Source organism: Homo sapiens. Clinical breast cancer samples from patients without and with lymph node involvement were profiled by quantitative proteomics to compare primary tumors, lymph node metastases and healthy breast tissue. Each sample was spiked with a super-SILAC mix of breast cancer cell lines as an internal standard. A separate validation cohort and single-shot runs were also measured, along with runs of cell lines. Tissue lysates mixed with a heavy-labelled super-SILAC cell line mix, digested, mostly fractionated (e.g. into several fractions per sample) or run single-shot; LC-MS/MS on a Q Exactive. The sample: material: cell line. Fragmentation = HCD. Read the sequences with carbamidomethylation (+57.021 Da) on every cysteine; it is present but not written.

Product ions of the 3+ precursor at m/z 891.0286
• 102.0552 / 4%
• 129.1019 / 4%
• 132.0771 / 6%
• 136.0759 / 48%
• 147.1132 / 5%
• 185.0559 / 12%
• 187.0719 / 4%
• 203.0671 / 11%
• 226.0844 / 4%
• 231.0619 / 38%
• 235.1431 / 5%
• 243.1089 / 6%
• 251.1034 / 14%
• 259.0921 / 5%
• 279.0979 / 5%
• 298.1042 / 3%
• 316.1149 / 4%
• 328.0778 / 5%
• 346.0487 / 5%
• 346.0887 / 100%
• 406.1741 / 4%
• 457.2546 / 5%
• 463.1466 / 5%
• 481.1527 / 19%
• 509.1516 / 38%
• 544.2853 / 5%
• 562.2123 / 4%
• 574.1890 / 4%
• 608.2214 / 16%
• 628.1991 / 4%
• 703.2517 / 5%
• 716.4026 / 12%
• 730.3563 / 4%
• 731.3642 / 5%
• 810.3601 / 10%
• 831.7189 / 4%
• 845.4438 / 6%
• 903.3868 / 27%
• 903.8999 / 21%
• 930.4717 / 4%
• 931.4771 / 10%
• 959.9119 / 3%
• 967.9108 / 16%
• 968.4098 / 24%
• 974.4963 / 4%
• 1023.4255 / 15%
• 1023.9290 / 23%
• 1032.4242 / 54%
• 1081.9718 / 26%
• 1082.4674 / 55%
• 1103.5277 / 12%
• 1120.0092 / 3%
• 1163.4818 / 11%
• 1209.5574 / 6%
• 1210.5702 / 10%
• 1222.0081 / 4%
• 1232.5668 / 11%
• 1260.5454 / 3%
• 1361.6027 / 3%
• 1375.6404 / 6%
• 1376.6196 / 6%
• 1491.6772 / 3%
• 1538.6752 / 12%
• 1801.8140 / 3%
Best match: DDDYVEEGEEEEEEEEGGLRGEK
Confidence: 99%
Modifications: none; Precursor error: +2.4 ppm; Bond coverage: 14 of 22; Source protein: Acidic leucine-rich nuclear phosphoprotein 32 family member E (ANP32E, Q9BTT0); Location: 232-254; Stretches of unproven order: G8-E9, G17-E22
Explained peaks: {"imm. E": 102.06, "y1-H2O": 129.10, "imm. Y": 136.08, "y1": 147.11, "int EG": 187.07, "a2": 203.07, "b2": 231.06, "int DY-CO": 251.10, "int EE": 259.09, "int DY": 279.10, "int EEG-H2O": 298.10, "int EEG": 316.11, "b3-H2O": 328.08, "b3": 346.09, "b4": 509.15, "b5": 608.22, "y7": 716.40, "y14^2": 810.36, "y8": 845.44, "y16^2": 903.39, "y17^2": 967.91, "y17^2 isotope": 968.41, "y9": 974.50, "y18-H2O^2": 1023.43, "y18-NH3^2": 1023.93, "y18^2": 1032.42, "y19^2": 1081.97, "y19^2 isotope": 1082.47, "y10": 1103.53, "y20^2": 1163.48, "y11": 1232.57, "y12": 1361.60}